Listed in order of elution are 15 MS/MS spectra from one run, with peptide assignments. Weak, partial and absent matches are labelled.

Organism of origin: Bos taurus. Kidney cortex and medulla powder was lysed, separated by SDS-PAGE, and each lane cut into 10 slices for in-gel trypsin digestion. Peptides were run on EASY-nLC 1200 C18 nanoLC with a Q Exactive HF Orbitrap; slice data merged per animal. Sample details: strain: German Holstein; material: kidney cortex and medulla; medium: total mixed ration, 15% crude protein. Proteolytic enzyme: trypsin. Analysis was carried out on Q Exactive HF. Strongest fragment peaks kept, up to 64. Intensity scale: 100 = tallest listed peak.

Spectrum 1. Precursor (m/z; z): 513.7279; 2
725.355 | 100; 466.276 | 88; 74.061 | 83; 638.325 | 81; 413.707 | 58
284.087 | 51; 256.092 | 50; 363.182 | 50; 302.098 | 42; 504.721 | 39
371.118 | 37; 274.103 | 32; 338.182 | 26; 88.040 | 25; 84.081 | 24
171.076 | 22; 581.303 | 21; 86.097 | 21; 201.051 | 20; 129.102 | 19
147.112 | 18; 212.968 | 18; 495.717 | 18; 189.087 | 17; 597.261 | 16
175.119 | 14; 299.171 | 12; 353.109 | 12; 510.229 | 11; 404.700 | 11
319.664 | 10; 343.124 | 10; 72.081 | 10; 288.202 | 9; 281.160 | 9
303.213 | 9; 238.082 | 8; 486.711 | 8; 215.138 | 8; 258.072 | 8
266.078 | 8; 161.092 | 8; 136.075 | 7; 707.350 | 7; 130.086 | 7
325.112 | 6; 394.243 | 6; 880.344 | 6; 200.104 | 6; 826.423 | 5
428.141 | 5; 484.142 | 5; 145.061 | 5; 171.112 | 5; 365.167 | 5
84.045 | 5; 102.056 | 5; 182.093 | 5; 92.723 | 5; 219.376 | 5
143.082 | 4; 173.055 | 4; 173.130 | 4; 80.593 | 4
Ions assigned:
mz,ion
74.061,imm. T
84.081,imm. K-NH3
88.040,imm. D
129.102,y_1-H2O+
130.086,y_1-NH3+
136.075,imm. Y
145.061,int SG
147.112,y_1+
161.092,int TS-CO
171.076,int TS-H2O
173.055,a_2+
189.087,int TS
201.051,b_2+
274.103,a_3+
284.087,b_3-H2O+
302.098,b_3+
303.213,y_2+
319.664,y_5++
363.182,y_6++
371.118,b_4-H2O+
404.700,y_7-H2O++
413.707,y_7++
428.141,b_5-H2O+
466.276,y_3+
504.721,parent-H2O++
581.303,y_4+
638.325,y_5+
707.350,y_6-H2O+
725.355,y_6+
880.344,b_8+
Possible peptides: {"(fo)-GDTSGDYRK": "90%"}
Elemental formula: C41H63N13O18
Calculated mass: 1025.4414 Da
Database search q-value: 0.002
Observed mass: 1025.441 Da
Residues whose order the peaks leave open: G1-D2

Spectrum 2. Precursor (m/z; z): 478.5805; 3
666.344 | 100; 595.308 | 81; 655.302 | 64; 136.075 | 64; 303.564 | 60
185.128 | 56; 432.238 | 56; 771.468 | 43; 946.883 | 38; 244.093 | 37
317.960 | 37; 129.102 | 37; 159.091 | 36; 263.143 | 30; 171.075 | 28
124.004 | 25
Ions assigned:
mz,ion
129.102,y_1-H2O+
136.075,imm. Y
185.128,int AL
244.093,b_2+
432.238,y_4+
595.308,y_5+
655.302,b_7+
666.344,y_6+
Possible peptides: {"NEPTAAALAYGLDK": "45%", "NEPTAAAIAYGLDK": "45%"}
The sequence fits with Ile and with Leu.
Observed mass: 1432.720 Da

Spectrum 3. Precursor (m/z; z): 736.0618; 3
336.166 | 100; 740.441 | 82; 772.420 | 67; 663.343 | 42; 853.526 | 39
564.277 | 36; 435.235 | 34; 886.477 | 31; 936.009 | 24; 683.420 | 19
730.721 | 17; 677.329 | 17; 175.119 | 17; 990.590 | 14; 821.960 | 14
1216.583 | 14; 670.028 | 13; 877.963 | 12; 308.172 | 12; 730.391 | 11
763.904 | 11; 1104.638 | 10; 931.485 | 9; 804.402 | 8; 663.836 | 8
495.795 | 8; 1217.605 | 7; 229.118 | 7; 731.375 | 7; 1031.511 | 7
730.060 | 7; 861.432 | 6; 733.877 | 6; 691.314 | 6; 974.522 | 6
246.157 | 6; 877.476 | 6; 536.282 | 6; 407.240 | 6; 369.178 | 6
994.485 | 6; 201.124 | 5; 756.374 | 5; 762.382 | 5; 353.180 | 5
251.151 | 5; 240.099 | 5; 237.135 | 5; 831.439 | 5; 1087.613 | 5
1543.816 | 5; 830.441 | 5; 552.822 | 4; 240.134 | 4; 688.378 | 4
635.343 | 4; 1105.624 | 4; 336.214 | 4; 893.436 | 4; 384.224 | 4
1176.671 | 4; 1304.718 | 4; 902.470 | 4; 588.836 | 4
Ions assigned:
mz,ion
175.119,y_1+
201.124,int VE-CO
229.118,int VE
237.135,int HV
240.134,int PAA
246.157,y_2+
251.151,int IH
308.172,a_3+
336.166,b_3+
369.178,int PAAE
407.240,a_4+
435.235,b_4+
495.795,y_9++
536.282,a_5+
552.822,y_10++
564.277,b_5+
663.343,b_6+
670.028,y_19+++
677.329,b_13++
683.420,y_6+
688.378,y_13++
730.060,parent-H2O+++
730.391,parent-NH3+++
730.721,parent-NH3+++ M+1
733.877,b_14++
740.441,y_7+
762.382,b_15++
763.904,y_15-NH3++
772.420,y_15++
821.960,y_16++
831.439,b_8+
853.526,y_8+
877.476,y_17-H2O++
877.963,y_17-NH3++
886.477,y_17++
902.470,b_9+
931.485,b_18++
936.009,y_18++
990.590,y_9+
1031.511,b_10+
1087.613,y_10-NH3+
1104.638,y_10+
1216.583,b_12+
1304.718,y_12+
1543.816,y_15+
Possible peptides: {"(fo)-GIHVEVPAAEANHLGPLQVAR": "80%"}
Observed mass: 2205.164 Da

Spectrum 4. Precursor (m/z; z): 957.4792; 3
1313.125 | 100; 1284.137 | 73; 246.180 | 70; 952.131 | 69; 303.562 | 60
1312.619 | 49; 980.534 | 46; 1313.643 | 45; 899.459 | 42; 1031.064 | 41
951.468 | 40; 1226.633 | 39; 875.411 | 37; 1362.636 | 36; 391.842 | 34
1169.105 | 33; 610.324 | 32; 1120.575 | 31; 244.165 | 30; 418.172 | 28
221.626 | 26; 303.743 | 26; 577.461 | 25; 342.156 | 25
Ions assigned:
mz,ion
246.180,y_2+
418.172,b_3+
610.324,y_10++
951.468,parent-NH3+++
980.534,y_16++
1031.064,y_17++
1120.575,y_9+
1169.105,y_19++
1226.633,y_20++
1284.137,y_21++
1312.619,b_21++
1313.125,b_21++ M+1
Possible peptides: {"C(pam)KDDEFTHLYTLIVRPNNTYEVK as its M+1 isotope": "90%"}
Elemental formula: C128H197N33O40S
Calculated mass: 2868.4116 Da
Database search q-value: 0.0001
Taxon: Bos taurus
Observed mass: 2869.416 Da (M+1 peak)
Residues whose order the peaks leave open: C1-K2, E5-F6, H8-I13, R15-E21, V22-K23

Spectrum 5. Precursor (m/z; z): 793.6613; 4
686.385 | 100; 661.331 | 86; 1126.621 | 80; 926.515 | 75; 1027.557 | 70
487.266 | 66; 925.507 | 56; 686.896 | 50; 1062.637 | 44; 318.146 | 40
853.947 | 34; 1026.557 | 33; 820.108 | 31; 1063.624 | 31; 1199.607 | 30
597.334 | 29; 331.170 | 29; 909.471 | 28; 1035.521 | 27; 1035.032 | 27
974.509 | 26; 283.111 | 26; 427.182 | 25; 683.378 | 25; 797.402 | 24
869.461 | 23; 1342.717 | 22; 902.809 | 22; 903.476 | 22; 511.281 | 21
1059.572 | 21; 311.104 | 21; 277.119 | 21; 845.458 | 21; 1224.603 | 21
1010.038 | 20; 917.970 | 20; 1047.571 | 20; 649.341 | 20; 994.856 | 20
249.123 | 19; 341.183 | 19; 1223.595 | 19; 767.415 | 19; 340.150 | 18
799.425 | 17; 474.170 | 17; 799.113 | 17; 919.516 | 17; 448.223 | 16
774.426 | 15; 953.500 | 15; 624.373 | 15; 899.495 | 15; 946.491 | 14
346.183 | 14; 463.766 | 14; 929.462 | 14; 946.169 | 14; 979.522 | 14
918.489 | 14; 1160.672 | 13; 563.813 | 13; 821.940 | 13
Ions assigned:
mz,ion
318.146,b_3-H2O+
331.170,y_5++
341.183,int PDK
563.813,y_10++
597.334,y_5-CH4SO+
624.373,int PDKVAI
661.331,y_5+
774.426,y_6+
797.402,y_14++
820.108,y_22+++
845.458,y_7+
853.947,y_15++
902.809,y_24+++
909.471,y_16-NH3++
917.970,y_16++
974.509,y_17++
994.856,y_26+++
1010.038,y_18++
1059.572,y_19++
1126.621,y_10+
1223.595,b_11+
1224.603,b_11+ M+1
Possible peptides: {"TSFETFPDKVAIQLNDTHPALAIPELM(ox)R as its M+1 isotope": "90%"}
Elemental formula: C142H224N36O44S
Calculated mass: 3169.6118 Da
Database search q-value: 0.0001
Taxon: Bos taurus
Observed mass: 3170.616 Da (M+1 peak)
Residues whose order the peaks leave open: T1-S2, F3-E4, T5-F6, P7-K9, N15-H18, P19-L21, P24-R28

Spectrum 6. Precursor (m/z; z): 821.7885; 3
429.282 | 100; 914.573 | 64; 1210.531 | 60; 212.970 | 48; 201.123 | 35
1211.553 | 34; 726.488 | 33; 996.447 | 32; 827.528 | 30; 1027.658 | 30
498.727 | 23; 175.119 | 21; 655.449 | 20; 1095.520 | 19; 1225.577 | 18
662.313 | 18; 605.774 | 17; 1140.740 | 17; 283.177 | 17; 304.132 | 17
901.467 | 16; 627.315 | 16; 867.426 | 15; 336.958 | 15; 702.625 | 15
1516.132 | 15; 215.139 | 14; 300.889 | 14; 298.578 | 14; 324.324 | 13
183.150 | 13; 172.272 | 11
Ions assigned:
mz,ion
201.123,int IS
283.177,int PGK
429.282,y_4+
498.727,b_8++
605.774,b_10++
655.449,y_6+
662.313,b_11++
726.488,y_7+
827.528,y_8+
914.573,y_9+
996.447,b_8+
1027.658,y_10+
1095.520,b_9+
1140.740,y_11+
1210.531,b_10+
Possible peptides: {"LFAQQC(triox)KEVDILISTALIPGKK": "35%"}
Observed mass: 2462.344 Da

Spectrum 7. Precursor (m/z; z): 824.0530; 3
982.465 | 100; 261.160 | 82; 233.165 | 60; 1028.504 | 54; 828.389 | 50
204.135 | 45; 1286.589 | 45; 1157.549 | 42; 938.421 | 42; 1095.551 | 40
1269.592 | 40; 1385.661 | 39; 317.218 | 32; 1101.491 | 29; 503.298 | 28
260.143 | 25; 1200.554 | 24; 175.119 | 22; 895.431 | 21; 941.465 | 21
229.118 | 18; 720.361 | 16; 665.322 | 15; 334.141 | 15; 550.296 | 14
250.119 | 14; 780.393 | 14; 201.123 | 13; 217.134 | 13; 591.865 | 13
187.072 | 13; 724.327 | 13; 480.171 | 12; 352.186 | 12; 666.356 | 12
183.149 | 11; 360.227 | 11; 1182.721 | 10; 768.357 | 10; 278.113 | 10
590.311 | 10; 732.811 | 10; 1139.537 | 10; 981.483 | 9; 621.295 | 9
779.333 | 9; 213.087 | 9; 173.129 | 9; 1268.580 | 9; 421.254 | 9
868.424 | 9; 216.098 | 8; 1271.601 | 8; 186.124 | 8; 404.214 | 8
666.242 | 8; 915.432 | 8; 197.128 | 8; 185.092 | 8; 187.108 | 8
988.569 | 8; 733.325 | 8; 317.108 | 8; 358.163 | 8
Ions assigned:
mz,ion
186.124,y_2-H2O+
187.072,b_2+
187.108,y_2-NH3+
204.135,y_2+
317.108,int SDN
317.218,y_3+
334.141,b_3+
480.171,int SDNY
503.298,y_4+
666.356,y_5+
724.327,b_6+
780.393,y_6+
895.431,y_7+
938.421,b_8+
982.465,y_8+
1095.551,y_9+
1101.491,b_9+
1200.554,b_10+
1269.592,y_10+
Possible peptides: {"DAFFKDVDYVC(pam)ISDNYWLGK as its M+1 isotope": "99%"}
Elemental formula: C115H161N25O34S
Calculated mass: 2468.1358 Da
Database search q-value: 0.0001
Taxon: Bos taurus
Observed mass: 2469.137 Da (M+1 peak)
Residues whose order the peaks leave open: D1-A2, F4-D6, V7-D8, G19-K20

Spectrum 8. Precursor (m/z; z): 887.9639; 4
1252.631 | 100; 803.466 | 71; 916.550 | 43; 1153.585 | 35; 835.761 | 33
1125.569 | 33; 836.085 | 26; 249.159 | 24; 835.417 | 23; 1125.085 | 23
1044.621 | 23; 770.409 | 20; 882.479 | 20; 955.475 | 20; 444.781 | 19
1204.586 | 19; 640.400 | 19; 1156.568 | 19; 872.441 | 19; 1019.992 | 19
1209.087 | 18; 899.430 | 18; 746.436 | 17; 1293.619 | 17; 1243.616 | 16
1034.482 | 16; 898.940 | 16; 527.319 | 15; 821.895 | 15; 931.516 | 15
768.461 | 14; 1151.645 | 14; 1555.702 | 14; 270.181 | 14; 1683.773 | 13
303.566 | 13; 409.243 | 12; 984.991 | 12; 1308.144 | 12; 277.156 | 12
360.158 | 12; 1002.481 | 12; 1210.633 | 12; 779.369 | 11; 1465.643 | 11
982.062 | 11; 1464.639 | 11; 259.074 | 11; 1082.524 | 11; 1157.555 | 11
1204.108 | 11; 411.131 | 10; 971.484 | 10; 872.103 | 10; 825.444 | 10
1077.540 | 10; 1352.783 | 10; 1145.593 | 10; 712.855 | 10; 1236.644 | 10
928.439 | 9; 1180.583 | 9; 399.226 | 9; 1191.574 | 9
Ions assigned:
mz,ion
249.159,a_2+
277.156,b_2+
399.226,int DLLG
409.243,y_3+
746.436,b_6+
770.409,y_6+
803.466,b_7+
835.417,y_22+++
898.940,y_15++
916.550,b_8+
955.475,y_16++
971.484,y_8+
1019.992,y_17++
1044.621,b_9+
1082.524,y_9-NH3+
1125.085,y_19++
1153.585,y_20++
1156.568,y_10+
1204.108,y_21++
1243.616,y_22-H2O++
1252.631,y_22++
1293.619,y_11+
1308.144,y_23-NH3++
1555.702,y_13+
1683.773,y_14+
Possible peptides: {"YLKDLLGIQPTGPLELLQFDHGQSNPTYYVK as its M+1 isotope": "95%"}
Elemental formula: C165H251N39O48
Calculated mass: 3546.8399 Da
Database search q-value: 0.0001
Taxon: Bos taurus
Observed mass: 3547.826 Da (M+1 peak)
Residues whose order the peaks leave open: Y1-L2, K3-L6, P13-L14, F19-D20, G22-Q23, S24-N25, P26-Y28, Y29-K31

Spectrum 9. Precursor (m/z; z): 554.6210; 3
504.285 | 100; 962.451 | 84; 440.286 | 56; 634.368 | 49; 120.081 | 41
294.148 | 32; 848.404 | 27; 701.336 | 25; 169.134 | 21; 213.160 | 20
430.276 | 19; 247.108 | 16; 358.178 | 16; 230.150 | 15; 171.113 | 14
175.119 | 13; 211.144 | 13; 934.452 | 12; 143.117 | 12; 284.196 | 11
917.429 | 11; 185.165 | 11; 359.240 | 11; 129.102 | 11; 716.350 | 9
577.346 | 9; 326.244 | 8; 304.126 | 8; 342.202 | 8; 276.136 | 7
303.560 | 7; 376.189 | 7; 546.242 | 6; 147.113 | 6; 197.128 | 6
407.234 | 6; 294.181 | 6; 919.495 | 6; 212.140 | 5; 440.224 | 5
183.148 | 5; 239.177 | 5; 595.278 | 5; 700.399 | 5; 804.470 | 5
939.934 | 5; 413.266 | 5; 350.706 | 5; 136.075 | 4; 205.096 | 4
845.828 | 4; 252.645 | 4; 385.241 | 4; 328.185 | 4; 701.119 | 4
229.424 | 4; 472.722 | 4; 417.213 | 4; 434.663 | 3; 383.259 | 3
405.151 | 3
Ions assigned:
mz,ion
120.081,imm. F
129.102,y_1-H2O+
143.117,int GL-CO
147.113,y_1+
169.134,int PV-CO
171.113,int GL
183.148,int PL-CO
197.128,int PV
211.144,int PL
230.150,y_2-CH4SO+
247.108,b_2+
252.645,y_4++
276.136,a_3+
294.148,y_2+
294.181,int PVP
304.126,b_3+
350.706,y_6++
358.178,int PLM(ox)
407.234,y_3+
417.213,b_4+
440.286,y_4-CH4SO+
472.722,b_8-H2O++
504.285,y_4+
546.242,int HFFN
700.399,y_6+
701.336,b_6+
848.404,b_7+
934.452,a_8+
962.451,b_8+
Possible peptides: {"(fo)-FAGLHFFNPVPLM(ox)K": "85%"}
Elemental formula: C81H116N18O18S
Calculated mass: 1660.8436 Da
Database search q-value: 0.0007
Observed mass: 1660.841 Da
Residues whose order the peaks leave open: F1-A2, H5-F6, P9-V10

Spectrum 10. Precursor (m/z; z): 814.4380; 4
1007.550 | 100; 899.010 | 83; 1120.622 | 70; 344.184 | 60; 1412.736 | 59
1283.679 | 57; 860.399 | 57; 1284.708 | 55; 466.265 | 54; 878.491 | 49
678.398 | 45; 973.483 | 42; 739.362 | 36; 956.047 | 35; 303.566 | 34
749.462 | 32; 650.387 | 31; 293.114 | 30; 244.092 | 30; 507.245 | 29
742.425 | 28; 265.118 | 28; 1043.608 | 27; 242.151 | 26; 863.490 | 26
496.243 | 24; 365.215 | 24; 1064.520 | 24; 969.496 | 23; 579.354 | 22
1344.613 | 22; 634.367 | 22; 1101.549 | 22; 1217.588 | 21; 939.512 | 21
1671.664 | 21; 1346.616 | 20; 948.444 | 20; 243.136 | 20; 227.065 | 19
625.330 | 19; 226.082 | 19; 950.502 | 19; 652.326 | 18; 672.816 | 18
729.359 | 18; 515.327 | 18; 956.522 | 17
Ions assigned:
mz,ion
634.367,y_11-NH3++
672.816,b_12++
678.398,y_12++
729.359,b_13++
742.425,y_13++
860.399,b_8+
863.490,y_15++
899.010,y_16++
973.483,b_9+
1043.608,y_9+
1101.549,b_10+
Possible peptides: {"KLDGETTDLQDQIAELQAQIDELKIQVAK as its M+1 isotope": "90%"}
Elemental formula: C140H237N37O51
Calculated mass: 3252.7089 Da
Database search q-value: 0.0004
Taxon: Bos taurus
Observed mass: 3253.723 Da (M+1 peak)
Residues whose order the peaks leave open: K1-D8, D11-Q12, E15-L16, A18-I20, D21-K29

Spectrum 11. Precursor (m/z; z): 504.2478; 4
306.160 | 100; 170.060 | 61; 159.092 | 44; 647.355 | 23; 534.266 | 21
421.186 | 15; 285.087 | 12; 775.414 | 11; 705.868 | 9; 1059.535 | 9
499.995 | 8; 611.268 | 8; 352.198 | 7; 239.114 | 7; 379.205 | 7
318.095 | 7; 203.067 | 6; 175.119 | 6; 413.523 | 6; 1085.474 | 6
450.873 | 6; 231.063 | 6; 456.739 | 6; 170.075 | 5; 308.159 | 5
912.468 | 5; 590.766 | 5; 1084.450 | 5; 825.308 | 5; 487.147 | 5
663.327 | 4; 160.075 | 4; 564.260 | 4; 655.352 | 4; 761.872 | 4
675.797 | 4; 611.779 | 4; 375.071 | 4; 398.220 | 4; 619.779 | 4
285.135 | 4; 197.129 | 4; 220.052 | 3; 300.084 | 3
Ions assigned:
mz,ion
159.092,imm. W
175.119,y_1+
203.067,int DS
231.063,int DD
239.114,int TH
285.135,int FH
300.084,int DDS-H2O
306.160,y_2+
318.095,int DDS
352.198,int THI
379.205,y_6-H2O++
398.220,int HIF
413.523,b_10+++
421.186,y_3+
456.739,y_7++
534.266,y_4+
619.779,b_10++
647.355,y_5+
655.352,y_10++
705.868,y_11++
775.414,y_6+
912.468,y_7+
1059.535,y_8+
Possible peptides: {"WDDSVTHIFHQLLDMR as its M+1 isotope": "99%"}
Elemental formula: C90H133N25O26S
Calculated mass: 2011.9574 Da
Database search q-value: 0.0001
Taxon: Bos taurus
Observed mass: 2012.962 Da (M+1 peak)
Residues whose order the peaks leave open: W1-V5, H7-I8

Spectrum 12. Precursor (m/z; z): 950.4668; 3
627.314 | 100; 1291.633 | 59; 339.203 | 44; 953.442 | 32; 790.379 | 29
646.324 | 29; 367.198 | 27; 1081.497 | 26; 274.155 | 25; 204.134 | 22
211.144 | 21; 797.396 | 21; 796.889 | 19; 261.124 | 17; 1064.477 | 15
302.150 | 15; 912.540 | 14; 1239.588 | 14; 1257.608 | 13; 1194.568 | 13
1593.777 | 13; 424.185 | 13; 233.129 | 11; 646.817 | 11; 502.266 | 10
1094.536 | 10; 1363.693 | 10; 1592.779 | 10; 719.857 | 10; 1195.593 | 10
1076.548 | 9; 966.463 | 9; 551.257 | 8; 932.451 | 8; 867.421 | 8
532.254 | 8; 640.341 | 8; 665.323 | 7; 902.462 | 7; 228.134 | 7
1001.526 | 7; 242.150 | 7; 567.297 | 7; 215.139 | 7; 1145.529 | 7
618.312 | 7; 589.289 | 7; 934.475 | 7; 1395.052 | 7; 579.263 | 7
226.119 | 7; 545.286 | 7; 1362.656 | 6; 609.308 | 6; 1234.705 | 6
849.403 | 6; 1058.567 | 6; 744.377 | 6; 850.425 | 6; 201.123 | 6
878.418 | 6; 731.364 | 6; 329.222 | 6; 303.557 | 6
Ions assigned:
mz,ion
201.123,int SI
204.134,y_2+
211.144,int PL
226.119,b_3-H2O+
228.134,int GLG
233.129,int YP-CO
242.150,int LQ
261.124,int YP
302.150,int PGF
339.203,b_4-H2O+
367.198,y_3+
424.185,int YYP
502.266,int PLQY
589.289,y_9-NH3++
627.314,y_5+
640.341,int PGFPLQ
646.324,y_10++
719.857,y_11++
790.379,y_6+
796.889,y_13++
797.396,y_13++ M+1
849.403,b_8-H2O+
867.421,b_8+
878.418,y_14++
953.442,y_7+
1064.477,y_8-NH3+
1076.548,b_11-H2O+
1081.497,y_8+
1094.536,b_11+
1194.568,y_9+
1239.588,b_12-H2O+
1257.608,b_12+
1291.633,y_10+
1592.779,y_13+
1593.777,y_13+ M+1
Possible peptides: {"VGSIE(me)YFGLGGYPGFPLQYYPYYGK": "85%"}
Elemental formula: C142H189N27O36
Calculated mass: 2848.3789 Da
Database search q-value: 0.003
Taxon: Bos taurus
Observed mass: 2848.379 Da
Residues whose order the peaks leave open: V1-G8, L9-G11, P13-G14, P21-Y22, G24-K25

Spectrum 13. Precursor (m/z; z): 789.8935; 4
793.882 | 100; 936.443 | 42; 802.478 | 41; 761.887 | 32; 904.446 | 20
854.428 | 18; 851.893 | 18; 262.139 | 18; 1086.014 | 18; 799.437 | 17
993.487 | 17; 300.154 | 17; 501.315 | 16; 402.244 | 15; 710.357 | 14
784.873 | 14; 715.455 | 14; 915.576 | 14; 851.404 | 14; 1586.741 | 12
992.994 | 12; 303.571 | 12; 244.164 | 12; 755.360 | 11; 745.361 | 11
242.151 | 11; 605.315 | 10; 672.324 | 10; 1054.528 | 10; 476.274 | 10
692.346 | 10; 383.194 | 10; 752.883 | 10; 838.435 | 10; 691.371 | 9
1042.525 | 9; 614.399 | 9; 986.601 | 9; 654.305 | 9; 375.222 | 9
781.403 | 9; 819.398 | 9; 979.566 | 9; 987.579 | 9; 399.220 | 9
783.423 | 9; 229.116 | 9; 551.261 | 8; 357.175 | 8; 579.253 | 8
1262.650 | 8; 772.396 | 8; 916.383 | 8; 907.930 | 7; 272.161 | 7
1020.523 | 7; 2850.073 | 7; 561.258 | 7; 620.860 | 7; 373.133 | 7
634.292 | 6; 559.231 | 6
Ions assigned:
mz,ion
229.116,int VE
242.151,int AGI
262.139,y_2+
272.161,int GIT
300.154,int IGE
357.175,int DAGI
373.133,int EDAG
375.222,y_3+
383.194,int GLDP
399.220,int VIGE
476.274,y_4+
559.231,b_6+
605.315,y_5+
654.305,b_7-H2O+
672.324,b_7+
745.361,y_13++
755.360,b_8-H2O+
784.873,y_14-H2O++
793.882,y_14++
819.398,y_15-CH4SO++
851.404,y_15++
854.428,b_9-H2O+
904.446,y_17-CH4SO++
907.930,y_16++
936.443,y_17++
992.994,y_18++
993.487,y_18++ M+1
1042.525,b_11+
1086.014,y_20++
1586.741,y_14+
Possible peptides: {"SVEDAGITVIGELGLDPGLDHM(ox)LAMETIDK as its M+1 isotope": "50%", "SVEDAGITVIGELGLDPGLDHMLAM(ox)ETIDK as its M+1 isotope": "40%"}
Positional isomers that this scan does not fully resolve.
Taxon: Bos taurus
Observed mass: 3155.545 Da (M+1 peak)

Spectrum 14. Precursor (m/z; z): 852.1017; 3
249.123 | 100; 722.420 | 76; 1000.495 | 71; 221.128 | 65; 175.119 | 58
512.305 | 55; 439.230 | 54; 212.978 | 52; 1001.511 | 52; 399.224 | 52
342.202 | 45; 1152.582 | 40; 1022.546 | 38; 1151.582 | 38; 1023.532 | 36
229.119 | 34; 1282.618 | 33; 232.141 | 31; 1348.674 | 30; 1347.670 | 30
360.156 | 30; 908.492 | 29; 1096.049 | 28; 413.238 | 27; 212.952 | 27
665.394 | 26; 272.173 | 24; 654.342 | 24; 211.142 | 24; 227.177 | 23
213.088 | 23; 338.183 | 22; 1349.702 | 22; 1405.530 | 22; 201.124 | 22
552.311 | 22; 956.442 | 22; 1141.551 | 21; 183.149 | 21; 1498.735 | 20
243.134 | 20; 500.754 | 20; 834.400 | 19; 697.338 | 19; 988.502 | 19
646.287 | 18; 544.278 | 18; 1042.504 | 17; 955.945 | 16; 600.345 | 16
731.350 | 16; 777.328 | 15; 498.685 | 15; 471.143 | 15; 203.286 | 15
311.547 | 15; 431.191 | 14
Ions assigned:
mz,ion
175.119,y_1+
201.124,a_2+
229.119,b_2+
338.183,y_2+
342.202,b_3+
360.156,int PDF
399.224,int DLVA
431.191,int PDFA
439.230,y_3+
512.305,b_5+
552.311,y_4+
665.394,y_5+
697.338,y_12-NH3++
722.420,y_6+
908.492,y_7+
955.945,y_17-NH3++
956.442,y_17-NH3++ M+1
1022.546,y_8+
1151.582,y_9+
1152.582,y_9+ M+1
1282.618,y_10+
Possible peptides: {"LDLVAIPDFASGAMENWGLITYR as its M+2 isotope": "99%"}
Elemental formula: C117H178N28O34S
Calculated mass: 2551.2781 Da
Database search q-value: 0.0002
Taxon: Bos taurus
Observed mass: 2553.283 Da (M+2 peak)
Residues whose order the peaks leave open: L1-D2, V4-A5, I6-A13

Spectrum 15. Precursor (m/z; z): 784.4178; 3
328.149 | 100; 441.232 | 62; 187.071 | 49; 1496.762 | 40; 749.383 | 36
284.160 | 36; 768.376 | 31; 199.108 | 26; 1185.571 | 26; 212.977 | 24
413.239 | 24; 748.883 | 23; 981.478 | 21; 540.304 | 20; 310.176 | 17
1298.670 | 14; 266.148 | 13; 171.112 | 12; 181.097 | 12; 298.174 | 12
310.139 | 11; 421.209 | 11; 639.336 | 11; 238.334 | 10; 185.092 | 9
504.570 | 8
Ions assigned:
mz,ion
171.112,a_2+
181.097,b_2-H2O+
187.071,int GE
199.108,b_2+
310.139,b_3-H2O+
310.176,y_2+
328.149,b_3+
413.239,a_4+
421.209,y_3-H2O+
441.232,b_4+
540.304,b_5+
639.336,y_5+
748.883,y_13++
749.383,y_13++ M+1
768.376,y_6+
981.478,y_8+
1185.571,y_10+
1298.670,y_11+
1496.762,y_13+
Possible peptides: {"(fo)-LGEIVTTIPTIGFNVETVEYK": "85%"}
Elemental formula: C108H171N23O35
Calculated mass: 2350.2308 Da
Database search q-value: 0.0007
Observed mass: 2350.232 Da
Residues whose order the peaks leave open: L1-G2, T6-I8, P9-T10, G12-F13, N14-V15, T17-E19, Y20-K21